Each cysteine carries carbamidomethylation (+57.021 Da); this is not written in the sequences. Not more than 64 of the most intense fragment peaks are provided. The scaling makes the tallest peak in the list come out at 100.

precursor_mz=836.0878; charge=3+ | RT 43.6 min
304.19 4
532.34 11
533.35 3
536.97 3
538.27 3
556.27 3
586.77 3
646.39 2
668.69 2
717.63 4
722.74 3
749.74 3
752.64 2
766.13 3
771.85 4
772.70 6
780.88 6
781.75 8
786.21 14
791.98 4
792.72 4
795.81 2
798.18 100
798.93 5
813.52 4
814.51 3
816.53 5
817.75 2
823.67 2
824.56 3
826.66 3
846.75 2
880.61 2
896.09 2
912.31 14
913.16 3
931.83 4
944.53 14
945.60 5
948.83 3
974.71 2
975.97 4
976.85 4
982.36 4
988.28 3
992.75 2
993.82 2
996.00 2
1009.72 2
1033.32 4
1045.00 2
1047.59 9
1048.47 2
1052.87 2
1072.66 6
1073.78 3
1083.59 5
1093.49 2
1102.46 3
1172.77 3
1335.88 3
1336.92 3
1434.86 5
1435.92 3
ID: DPETLKPVEYYVKLPSDVEER
P(correct): 0.99
PTMs: none | Calculated monoisotopic mass: 2505.2639 Da | Mass error: -8.9 ppm | Protein's organism: Bacillus subtilis | Neutral mass: 2505.242 Da
Peak annotations:
304.19 4 y2
532.34 11 y4
533.35 3 y4 isotope
536.97 3 n/a
538.27 3 n/a
556.27 3 b5
586.77 3 n/a
646.39 2 n/a
668.69 2 n/a
717.63 4 n/a
722.74 3 n/a
749.74 3 n/a
752.64 2 n/a
766.13 3 n/a
771.85 4 n/a
772.70 6 n/a
780.88 6 n/a
781.75 8 n/a
786.21 14 n/a
791.98 4 n/a
792.72 4 n/a
795.81 2 n/a
798.18 100 y20^3+
798.93 5 n/a
813.52 4 n/a
814.51 3 n/a
816.53 5 n/a
817.75 2 n/a
823.67 2 n/a
824.56 3 n/a
826.66 3 n/a
846.75 2 n/a
880.61 2 b8
896.09 2 n/a
912.31 14 y15^2+
913.16 3 n/a
931.83 4 n/a
944.53 14 y8
945.60 5 y8 isotope
948.83 3 n/a
974.71 2 n/a
975.97 4 n/a
976.85 4 n/a
982.36 4 n/a
988.28 3 b17^2+
992.75 2 n/a
993.82 2 n/a
996.00 2 n/a
1009.72 2 b9
1033.32 4 n/a
1045.00 2 n/a
1047.59 9 n/a
1048.47 2 n/a
1052.87 2 n/a
1072.66 6 y9
1073.78 3 y9 isotope
1083.59 5 n/a
1093.49 2 n/a
1102.46 3 n/a
1172.77 3 b10
1335.88 3 n/a
1336.92 3 n/a
1434.86 5 b12
1435.92 3 b12 isotope

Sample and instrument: Sampled organism(s): Bacillus subtilis subsp. subtilis str. 168. The sample: strain: 168 trp+; material: cells (intracellular proteins); extract: Arg-C digest; method: LTQ Orbitrap Elite, CID. Tandem mass spectra were obtained by CID. Fragment masses are of low resolution, good to about 0.5 m/z.